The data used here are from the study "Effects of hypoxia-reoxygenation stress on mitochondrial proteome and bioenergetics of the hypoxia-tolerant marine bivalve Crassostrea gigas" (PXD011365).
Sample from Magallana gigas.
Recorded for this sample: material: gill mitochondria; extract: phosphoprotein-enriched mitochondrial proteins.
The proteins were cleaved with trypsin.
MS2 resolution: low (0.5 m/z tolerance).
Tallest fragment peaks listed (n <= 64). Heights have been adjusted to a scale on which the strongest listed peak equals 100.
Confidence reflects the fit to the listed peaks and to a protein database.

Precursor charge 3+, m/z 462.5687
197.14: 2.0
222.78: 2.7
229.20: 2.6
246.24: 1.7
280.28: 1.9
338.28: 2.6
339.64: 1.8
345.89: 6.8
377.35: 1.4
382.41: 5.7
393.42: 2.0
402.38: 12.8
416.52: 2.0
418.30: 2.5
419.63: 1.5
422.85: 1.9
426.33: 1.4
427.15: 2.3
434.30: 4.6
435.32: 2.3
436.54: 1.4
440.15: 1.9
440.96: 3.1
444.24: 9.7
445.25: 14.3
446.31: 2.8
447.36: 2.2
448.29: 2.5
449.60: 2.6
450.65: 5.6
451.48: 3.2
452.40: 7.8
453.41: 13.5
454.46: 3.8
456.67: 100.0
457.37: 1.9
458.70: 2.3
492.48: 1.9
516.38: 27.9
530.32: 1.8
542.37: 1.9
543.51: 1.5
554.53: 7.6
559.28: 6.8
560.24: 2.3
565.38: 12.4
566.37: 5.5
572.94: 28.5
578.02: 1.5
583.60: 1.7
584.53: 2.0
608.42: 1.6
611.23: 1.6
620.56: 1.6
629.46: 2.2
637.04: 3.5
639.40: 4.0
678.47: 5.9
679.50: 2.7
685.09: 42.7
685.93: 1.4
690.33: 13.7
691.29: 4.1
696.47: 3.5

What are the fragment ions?
y3 +C[+57.0215]HK 444.24, y4 +D 559.28, y5 +M 690.33, y6 2+ +L 402.38, y8 2+ +DI 516.38, y9 2+ +L 572.94, y10 2+ +L 629.46, b6 696.47, b4-NH3 453.41, b5-H2O 565.38, prec-H2O 3+ 456.67, b4-NH3 13C 454.46, y4 13C 560.24, b5-H2O 13C 566.37, y5 13C 691.29

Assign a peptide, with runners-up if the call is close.
QLLDILMDC[+57.0215]HK (99%)

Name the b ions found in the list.
b6.

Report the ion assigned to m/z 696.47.
mz=696.47; ion=b6; description=the first 6 residues (QLLDIL), charge 1+